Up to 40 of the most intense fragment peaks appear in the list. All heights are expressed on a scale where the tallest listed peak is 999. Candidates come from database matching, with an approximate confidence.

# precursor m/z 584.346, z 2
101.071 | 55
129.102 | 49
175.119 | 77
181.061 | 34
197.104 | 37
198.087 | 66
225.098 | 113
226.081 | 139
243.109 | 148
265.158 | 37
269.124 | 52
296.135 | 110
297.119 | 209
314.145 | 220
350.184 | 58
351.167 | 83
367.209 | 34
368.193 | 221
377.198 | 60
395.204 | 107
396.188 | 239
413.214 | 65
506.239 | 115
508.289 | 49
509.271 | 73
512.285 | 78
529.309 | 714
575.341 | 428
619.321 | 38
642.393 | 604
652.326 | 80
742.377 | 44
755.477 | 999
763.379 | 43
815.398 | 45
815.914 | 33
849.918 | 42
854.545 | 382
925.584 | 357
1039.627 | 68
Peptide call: QNAVILPSGIR (confidence 99%)
Explained intensity: 82% | Bond coverage: 7 of 10 | Protein: Uncharacterized protein (Amuc_1988, B2UNT3) | Neutral mass: 1166.677 Da | Stretches of unproven order: P7-I10
Peak assignments: a1 = 101.071 | y1 = 175.119 | b2-H2O = 225.098 | b2-NH3 = 226.081 | b2 = 243.109 | y5^2 = 265.158 | b3-H2O = 296.135 | b3-NH3 = 297.119 | b3 = 314.145 | b4-H2O = 395.204 | b4-NH3 = 396.188 | b4 = 413.214 | b5-H2O = 508.289 | b5-NH3 = 509.271 | y5-NH3 = 512.285 | y5 = 529.309 | precursor-H2O^2 = 575.341 | y6 = 642.393 | y7 = 755.477 | y8 = 854.545 | y9 = 925.584 | y10 = 1039.627
Probable second peptide in the scan: VKERGDRWFEPTAGSLEAMR, charge 4, m/z 584.55; its peaks: y3 = 377.198 | y4 = 506.239 | y5 = 619.321 | y7 = 763.379

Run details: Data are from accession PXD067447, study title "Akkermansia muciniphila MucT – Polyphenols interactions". Sample organism: Akkermansia muciniphila ATCC BAA-835. Recorded for this sample: strain: MucT (ATCC BAA-835); material: cells; medium: basal medium; treatment: vehicle control; time: 21 h. Proteins were proteolysed with trypsin. The spectra come from Orbitrap Exploris 480, and fragmentation was by HCD.